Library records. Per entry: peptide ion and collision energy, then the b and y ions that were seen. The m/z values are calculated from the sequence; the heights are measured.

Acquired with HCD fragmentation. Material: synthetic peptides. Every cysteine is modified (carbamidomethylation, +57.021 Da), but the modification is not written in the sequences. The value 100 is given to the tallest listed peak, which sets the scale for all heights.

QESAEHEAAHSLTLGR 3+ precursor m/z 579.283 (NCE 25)
peak_mz: 1054.564 RelativeIntensity: 2 ion: y10;
peak_mz: 953.396 RelativeIntensity: 3 ion: b9;
peak_mz: 925.521 RelativeIntensity: 8 ion: y9;
peak_mz: 854.484 RelativeIntensity: 4 ion: y8;
peak_mz: 804.392 RelativeIntensity: 16 ion: y15++;
peak_mz: 783.447 RelativeIntensity: 9 ion: y7;
peak_mz: 739.871 RelativeIntensity: 100 ion: y14++;
peak_mz: 696.355 RelativeIntensity: 15 ion: y13++;
peak_mz: 660.836 RelativeIntensity: 13 ion: y12++;
peak_mz: 646.388 RelativeIntensity: 48 ion: y6;
peak_mz: 596.315 RelativeIntensity: 21 ion: y11++;
peak_mz: 559.356 RelativeIntensity: 16 ion: y5;
peak_mz: 545.731 RelativeIntensity: 7 ion: b10++;
peak_mz: 527.786 RelativeIntensity: 11 ion: y10++;
peak_mz: 463.264 RelativeIntensity: 16 ion: y9++;
peak_mz: 446.272 RelativeIntensity: 15 ion: y4;
peak_mz: 427.746 RelativeIntensity: 5 ion: y8++;
peak_mz: 392.227 RelativeIntensity: 21 ion: y7++;
peak_mz: 345.224 RelativeIntensity: 3 ion: y3;
peak_mz: 345.140 RelativeIntensity: 3 ion: b3;
peak_mz: 258.108 RelativeIntensity: 18 ion: b2;
peak_mz: 232.140 RelativeIntensity: 4 ion: y2;
peak_mz: 175.119 RelativeIntensity: 5 ion: y1

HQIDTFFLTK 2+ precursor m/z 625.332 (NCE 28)
peak_mz: 1112.599 RelativeIntensity: 53 ion: y9;
peak_mz: 1103.552 RelativeIntensity: 42 ion: b9;
peak_mz: 1002.504 RelativeIntensity: 30 ion: b8;
peak_mz: 984.540 RelativeIntensity: 100 ion: y8;
peak_mz: 889.420 RelativeIntensity: 45 ion: b7;
peak_mz: 871.456 RelativeIntensity: 30 ion: y7;
peak_mz: 756.429 RelativeIntensity: 22 ion: y6;
peak_mz: 742.352 RelativeIntensity: 28 ion: b6;
peak_mz: 655.381 RelativeIntensity: 6 ion: y5;
peak_mz: 595.283 RelativeIntensity: 7 ion: b5;
peak_mz: 556.803 RelativeIntensity: 3 ion: y9++;
peak_mz: 552.280 RelativeIntensity: 8 ion: b9++;
peak_mz: 508.313 RelativeIntensity: 16 ion: y4;
peak_mz: 501.756 RelativeIntensity: 3 ion: b8++;
peak_mz: 494.236 RelativeIntensity: 10 ion: b4;
peak_mz: 445.214 RelativeIntensity: 6 ion: b7++;
peak_mz: 379.209 RelativeIntensity: 14 ion: b3;
peak_mz: 371.680 RelativeIntensity: 3 ion: b6++;
peak_mz: 361.245 RelativeIntensity: 17 ion: y3;
peak_mz: 266.125 RelativeIntensity: 75 ion: b2;
peak_mz: 248.160 RelativeIntensity: 50 ion: y2;
peak_mz: 147.113 RelativeIntensity: 52 ion: y1

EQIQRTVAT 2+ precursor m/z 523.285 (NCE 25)
peak_mz: 926.505 RelativeIntensity: 24 ion: b8;
peak_mz: 916.521 RelativeIntensity: 2 ion: y8;
peak_mz: 855.468 RelativeIntensity: 73 ion: b7;
peak_mz: 788.462 RelativeIntensity: 100 ion: y7;
peak_mz: 756.400 RelativeIntensity: 16 ion: b6;
peak_mz: 675.378 RelativeIntensity: 69 ion: y6;
peak_mz: 655.352 RelativeIntensity: 7 ion: b5;
peak_mz: 547.320 RelativeIntensity: 38 ion: y5;
peak_mz: 463.756 RelativeIntensity: 30 ion: b8++;
peak_mz: 458.764 RelativeIntensity: 4 ion: y8++;
peak_mz: 428.238 RelativeIntensity: 21 ion: b7++;
peak_mz: 394.735 RelativeIntensity: 11 ion: y7++;
peak_mz: 391.219 RelativeIntensity: 3 ion: y4;
peak_mz: 378.704 RelativeIntensity: 16 ion: b6++;
peak_mz: 371.193 RelativeIntensity: 8 ion: b3;
peak_mz: 290.171 RelativeIntensity: 2 ion: y3;
peak_mz: 258.108 RelativeIntensity: 47 ion: b2;
peak_mz: 191.103 RelativeIntensity: 85 ion: y2;
peak_mz: 120.066 RelativeIntensity: 57 ion: y1

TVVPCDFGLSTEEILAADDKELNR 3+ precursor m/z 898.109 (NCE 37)
peak_mz: 1873.950 RelativeIntensity: 3 ion: y17;
peak_mz: 1703.845 RelativeIntensity: 12 ion: y15;
peak_mz: 1616.813 RelativeIntensity: 7 ion: y14;
peak_mz: 1515.765 RelativeIntensity: 8 ion: y13;
peak_mz: 1386.722 RelativeIntensity: 9 ion: y12;
peak_mz: 1257.680 RelativeIntensity: 14 ion: y11;
peak_mz: 1197.068 RelativeIntensity: 4 ion: y21++;
peak_mz: 1148.542 RelativeIntensity: 3 ion: y20++;
peak_mz: 1144.596 RelativeIntensity: 47 ion: y10;
peak_mz: 1031.512 RelativeIntensity: 62 ion: y9;
peak_mz: 1011.013 RelativeIntensity: 2 ion: y18++;
peak_mz: 960.474 RelativeIntensity: 36 ion: y8;
peak_mz: 937.479 RelativeIntensity: 3 ion: y17++;
peak_mz: 889.437 RelativeIntensity: 21 ion: y7;
peak_mz: 852.426 RelativeIntensity: 5 ion: y15++;
peak_mz: 808.910 RelativeIntensity: 2 ion: y14++;
peak_mz: 774.410 RelativeIntensity: 29 ion: y6;
peak_mz: 758.386 RelativeIntensity: 3 ion: y13++;
peak_mz: 659.383 RelativeIntensity: 43 ion: y5;
peak_mz: 629.344 RelativeIntensity: 3 ion: y11++;
peak_mz: 572.801 RelativeIntensity: 10 ion: y10++;
peak_mz: 531.289 RelativeIntensity: 10 ion: y4;
peak_mz: 516.259 RelativeIntensity: 5 ion: y9++;
peak_mz: 480.741 RelativeIntensity: 3 ion: y8++;
peak_mz: 445.222 RelativeIntensity: 3 ion: y7++;
peak_mz: 402.246 RelativeIntensity: 17 ion: y3;
peak_mz: 387.709 RelativeIntensity: 3 ion: y6++;
peak_mz: 330.195 RelativeIntensity: 2 ion: y5++;
peak_mz: 300.192 RelativeIntensity: 7 ion: b3;
peak_mz: 289.162 RelativeIntensity: 6 ion: y2;
peak_mz: 201.123 RelativeIntensity: 100 ion: b2;
peak_mz: 175.119 RelativeIntensity: 12 ion: y1

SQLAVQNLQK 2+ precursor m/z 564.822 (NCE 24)
peak_mz: 982.532 RelativeIntensity: 3 ion: b9;
peak_mz: 913.547 RelativeIntensity: 87 ion: y8;
peak_mz: 854.473 RelativeIntensity: 3 ion: b8;
peak_mz: 800.462 RelativeIntensity: 76 ion: y7;
peak_mz: 741.389 RelativeIntensity: 1 ion: b7;
peak_mz: 729.425 RelativeIntensity: 43 ion: y6;
peak_mz: 630.357 RelativeIntensity: 32 ion: y5;
peak_mz: 627.346 RelativeIntensity: 3 ion: b6;
peak_mz: 521.306 RelativeIntensity: 2 ion: y9++;
peak_mz: 502.298 RelativeIntensity: 10 ion: y4;
peak_mz: 499.287 RelativeIntensity: 10 ion: b5;
peak_mz: 457.277 RelativeIntensity: 9 ion: y8++;
peak_mz: 400.219 RelativeIntensity: 20 ion: b4;
peak_mz: 388.255 RelativeIntensity: 4 ion: y3;
peak_mz: 329.182 RelativeIntensity: 39 ion: b3;
peak_mz: 275.171 RelativeIntensity: 6 ion: y2;
peak_mz: 216.098 RelativeIntensity: 100 ion: b2;
peak_mz: 147.113 RelativeIntensity: 9 ion: y1

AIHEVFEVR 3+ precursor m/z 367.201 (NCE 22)
peak_mz: 778.409 RelativeIntensity: 5 ion: y6;
peak_mz: 697.367 RelativeIntensity: 8 ion: b6;
peak_mz: 649.367 RelativeIntensity: 3 ion: y5;
peak_mz: 550.298 RelativeIntensity: 96 ion: y4;
peak_mz: 514.780 RelativeIntensity: 15 ion: y8++;
peak_mz: 458.238 RelativeIntensity: 24 ion: y7++;
peak_mz: 451.230 RelativeIntensity: 34 ion: b4;
peak_mz: 413.708 RelativeIntensity: 1 ion: b7++;
peak_mz: 403.230 RelativeIntensity: 100 ion: y3;
peak_mz: 349.187 RelativeIntensity: 2 ion: b6++;
peak_mz: 322.187 RelativeIntensity: 7 ion: b3;
peak_mz: 275.653 RelativeIntensity: 23 ion: y4++;
peak_mz: 274.187 RelativeIntensity: 58 ion: y2;
peak_mz: 226.119 RelativeIntensity: 2 ion: b4++;
peak_mz: 185.128 RelativeIntensity: 2 ion: b2;
peak_mz: 175.119 RelativeIntensity: 10 ion: y1

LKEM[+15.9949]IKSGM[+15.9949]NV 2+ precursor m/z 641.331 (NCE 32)
peak_mz: 1050.532 RelativeIntensity: 16 ion: b9;
peak_mz: 1040.475 RelativeIntensity: 98 ion: y9;
peak_mz: 911.432 RelativeIntensity: 40 ion: y8;
peak_mz: 764.397 RelativeIntensity: 33 ion: y7;
peak_mz: 759.443 RelativeIntensity: 21 ion: b6;
peak_mz: 651.313 RelativeIntensity: 65 ion: y6;
peak_mz: 631.348 RelativeIntensity: 35 ion: b5;
peak_mz: 584.789 RelativeIntensity: 100 ion: y10++;
peak_mz: 582.791 RelativeIntensity: 26 ion: b10++;
peak_mz: 525.770 RelativeIntensity: 16 ion: b9++;
peak_mz: 523.218 RelativeIntensity: 14 ion: y5;
peak_mz: 518.264 RelativeIntensity: 37 ion: b4;
peak_mz: 379.165 RelativeIntensity: 5 ion: y3;
peak_mz: 371.229 RelativeIntensity: 53 ion: b3;
peak_mz: 242.186 RelativeIntensity: 95 ion: b2;
peak_mz: 232.129 RelativeIntensity: 28 ion: y2;
peak_mz: 118.086 RelativeIntensity: 5 ion: y1

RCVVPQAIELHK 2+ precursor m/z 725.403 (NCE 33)
peak_mz: 1303.694 RelativeIntensity: 6 ion: b11;
peak_mz: 1166.635 RelativeIntensity: 80 ion: b10;
peak_mz: 1053.551 RelativeIntensity: 100 ion: b9;
peak_mz: 935.531 RelativeIntensity: 14 ion: y8;
peak_mz: 924.508 RelativeIntensity: 17 ion: b8;
peak_mz: 811.424 RelativeIntensity: 37 ion: b7;
peak_mz: 740.387 RelativeIntensity: 14 ion: b6;
peak_mz: 710.420 RelativeIntensity: 3 ion: y6;
peak_mz: 652.351 RelativeIntensity: 23 ion: b11++;
peak_mz: 527.279 RelativeIntensity: 20 ion: b9++;
peak_mz: 526.298 RelativeIntensity: 11 ion: y4;
peak_mz: 515.276 RelativeIntensity: 43 ion: b4;
peak_mz: 462.758 RelativeIntensity: 17 ion: b8++;
peak_mz: 416.207 RelativeIntensity: 3 ion: b3;
peak_mz: 406.216 RelativeIntensity: 40 ion: b7++;
peak_mz: 397.256 RelativeIntensity: 23 ion: y3;
peak_mz: 370.697 RelativeIntensity: 14 ion: b6++;
peak_mz: 284.172 RelativeIntensity: 71 ion: y2;
peak_mz: 147.113 RelativeIntensity: 9 ion: y1

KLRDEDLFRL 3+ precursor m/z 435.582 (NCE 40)
peak_mz: 907.452 RelativeIntensity: 10 ion: y7;
peak_mz: 792.425 RelativeIntensity: 5 ion: y6;
peak_mz: 757.384 RelativeIntensity: 4 ion: b6;
peak_mz: 663.382 RelativeIntensity: 7 ion: y5;
peak_mz: 642.357 RelativeIntensity: 2 ion: b5;
peak_mz: 588.822 RelativeIntensity: 50 ion: y9++;
peak_mz: 548.355 RelativeIntensity: 28 ion: y4;
peak_mz: 532.280 RelativeIntensity: 100 ion: y8++;
peak_mz: 513.314 RelativeIntensity: 2 ion: b4;
peak_mz: 435.271 RelativeIntensity: 59 ion: y3;
peak_mz: 379.196 RelativeIntensity: 2 ion: b6++;
peak_mz: 288.203 RelativeIntensity: 11 ion: y2;
peak_mz: 257.161 RelativeIntensity: 1 ion: b4++;
peak_mz: 132.102 RelativeIntensity: 13 ion: y1

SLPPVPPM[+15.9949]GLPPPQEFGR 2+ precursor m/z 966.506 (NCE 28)
peak_mz: 1634.836 RelativeIntensity: 1 ion: y15;
peak_mz: 1438.715 RelativeIntensity: 11 ion: y13;
peak_mz: 1341.662 RelativeIntensity: 2 ion: y12;
peak_mz: 1097.574 RelativeIntensity: 1 ion: y10;
peak_mz: 1005.544 RelativeIntensity: 4 ion: b10;
peak_mz: 927.468 RelativeIntensity: 15 ion: y8;
peak_mz: 866.448 RelativeIntensity: 100 ion: y16++;
peak_mz: 830.416 RelativeIntensity: 1 ion: y7;
peak_mz: 769.395 RelativeIntensity: 1 ion: y14++;
peak_mz: 719.861 RelativeIntensity: 54 ion: y13++;
peak_mz: 494.297 RelativeIntensity: 3 ion: b5;
peak_mz: 395.229 RelativeIntensity: 1 ion: b4

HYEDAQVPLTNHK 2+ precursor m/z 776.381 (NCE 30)
peak_mz: 1414.696 RelativeIntensity: 18 ion: y12;
peak_mz: 1405.650 RelativeIntensity: 6 ion: b12;
peak_mz: 1268.591 RelativeIntensity: 14 ion: b11;
peak_mz: 1251.633 RelativeIntensity: 48 ion: y11;
peak_mz: 1122.590 RelativeIntensity: 20 ion: y10;
peak_mz: 1053.500 RelativeIntensity: 7 ion: b9;
peak_mz: 1007.563 RelativeIntensity: 19 ion: y9;
peak_mz: 936.526 RelativeIntensity: 6 ion: y8;
peak_mz: 843.363 RelativeIntensity: 69 ion: b7;
peak_mz: 808.468 RelativeIntensity: 16 ion: y7;
peak_mz: 744.295 RelativeIntensity: 27 ion: b6;
peak_mz: 709.399 RelativeIntensity: 100 ion: y6;
peak_mz: 707.852 RelativeIntensity: 9 ion: y12++;
peak_mz: 703.328 RelativeIntensity: 10 ion: b12++;
peak_mz: 616.236 RelativeIntensity: 12 ion: b5;
peak_mz: 612.346 RelativeIntensity: 2 ion: y5;
peak_mz: 545.199 RelativeIntensity: 21 ion: b4;
peak_mz: 499.262 RelativeIntensity: 12 ion: y4;
peak_mz: 430.172 RelativeIntensity: 13 ion: b3;
peak_mz: 398.215 RelativeIntensity: 12 ion: y3;
peak_mz: 301.130 RelativeIntensity: 82 ion: b2;
peak_mz: 284.172 RelativeIntensity: 15 ion: y2;
peak_mz: 147.113 RelativeIntensity: 10 ion: y1

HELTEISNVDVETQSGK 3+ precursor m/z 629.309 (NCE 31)
peak_mz: 1138.537 RelativeIntensity: 6 ion: b10;
peak_mz: 962.479 RelativeIntensity: 6 ion: y9;
peak_mz: 924.442 RelativeIntensity: 36 ion: b8;
peak_mz: 863.411 RelativeIntensity: 100 ion: y8;
peak_mz: 810.399 RelativeIntensity: 7 ion: b7;
peak_mz: 748.384 RelativeIntensity: 35 ion: y7;
peak_mz: 723.367 RelativeIntensity: 33 ion: b6;
peak_mz: 649.315 RelativeIntensity: 42 ion: y6;
peak_mz: 610.283 RelativeIntensity: 72 ion: b5;
peak_mz: 520.273 RelativeIntensity: 34 ion: y5;
peak_mz: 481.241 RelativeIntensity: 12 ion: b4;
peak_mz: 419.225 RelativeIntensity: 4 ion: y4;
peak_mz: 405.703 RelativeIntensity: 5 ion: b7++;
peak_mz: 380.193 RelativeIntensity: 4 ion: b3;
peak_mz: 291.166 RelativeIntensity: 12 ion: y3;
peak_mz: 267.109 RelativeIntensity: 11 ion: b2;
peak_mz: 204.134 RelativeIntensity: 4 ion: y2;
peak_mz: 147.113 RelativeIntensity: 14 ion: y1

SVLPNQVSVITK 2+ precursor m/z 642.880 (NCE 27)
peak_mz: 1098.652 RelativeIntensity: 11 ion: y10;
peak_mz: 985.568 RelativeIntensity: 93 ion: y9;
peak_mz: 888.515 RelativeIntensity: 9 ion: y8;
peak_mz: 774.472 RelativeIntensity: 5 ion: y7;
peak_mz: 738.414 RelativeIntensity: 4 ion: b7;
peak_mz: 646.413 RelativeIntensity: 5 ion: y6;
peak_mz: 549.830 RelativeIntensity: 52 ion: y10++;
peak_mz: 547.345 RelativeIntensity: 7 ion: y5;
peak_mz: 493.287 RelativeIntensity: 100 ion: y9++;
peak_mz: 361.245 RelativeIntensity: 4 ion: y3;
peak_mz: 300.192 RelativeIntensity: 13 ion: b3;
peak_mz: 248.160 RelativeIntensity: 5 ion: y2;
peak_mz: 187.108 RelativeIntensity: 40 ion: b2;
peak_mz: 147.113 RelativeIntensity: 5 ion: y1